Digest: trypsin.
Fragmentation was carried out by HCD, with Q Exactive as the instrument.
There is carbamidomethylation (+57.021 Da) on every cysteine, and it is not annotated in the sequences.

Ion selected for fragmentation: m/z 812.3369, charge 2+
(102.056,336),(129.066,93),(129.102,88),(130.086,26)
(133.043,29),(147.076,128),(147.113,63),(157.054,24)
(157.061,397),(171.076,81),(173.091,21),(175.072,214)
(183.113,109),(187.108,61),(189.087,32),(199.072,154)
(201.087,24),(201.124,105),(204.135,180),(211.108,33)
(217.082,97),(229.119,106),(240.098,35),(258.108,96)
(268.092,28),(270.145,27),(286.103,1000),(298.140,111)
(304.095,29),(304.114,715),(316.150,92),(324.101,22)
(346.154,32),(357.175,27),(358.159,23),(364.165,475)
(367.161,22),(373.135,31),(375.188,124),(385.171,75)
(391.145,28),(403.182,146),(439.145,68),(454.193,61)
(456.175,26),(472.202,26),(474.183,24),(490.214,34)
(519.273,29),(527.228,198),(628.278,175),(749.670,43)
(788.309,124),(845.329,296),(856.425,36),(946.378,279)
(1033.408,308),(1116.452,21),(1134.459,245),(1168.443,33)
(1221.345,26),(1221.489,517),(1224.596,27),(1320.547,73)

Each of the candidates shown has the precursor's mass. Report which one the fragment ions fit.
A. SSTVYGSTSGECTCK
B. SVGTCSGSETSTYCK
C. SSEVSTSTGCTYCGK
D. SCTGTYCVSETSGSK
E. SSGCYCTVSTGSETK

Answer: C
For the b and y ions, the match counts are 3 for A, 2 for B, 16 for C, 1 for D and 2 for E.

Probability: 0.99
Annotation:
- 102.056: immonium E
- 129.102: y1-H2O
- 130.086: y1-NH3
- 133.043: immonium C(cam)
- 147.076: a2
- 147.113: y1
- 157.061: b2-H2O
- 171.076: int. ST-H2O
- 175.072: b2
- 187.108: y2-NH3
- 189.087: int. ST
- 199.072: int. SE-H2O
- 201.124: int. EV-CO
- 204.135: y2
- 211.108: int. EV-H2O
- 217.082: int. SE
- 229.119: int. EV
- 286.103: b3-H2O
- 298.140: int. SEV-H2O
- 304.114: b3
- 316.150: int. SEV
- 324.101: int. YC
- 346.154: y3-H2O
- 364.165: y3
- 375.188: a4
- 385.171: b4-H2O
- 403.182: b4
- 472.202: b5-H2O
- 490.214: b5
- 527.228: y4
- 628.278: y5
- 788.309: y6
- 845.329: y7
- 946.378: y8
- 1033.408: y9
- 1116.452: y10-H2O
- 1134.459: y10
- 1221.489: y11
- 1320.547: y12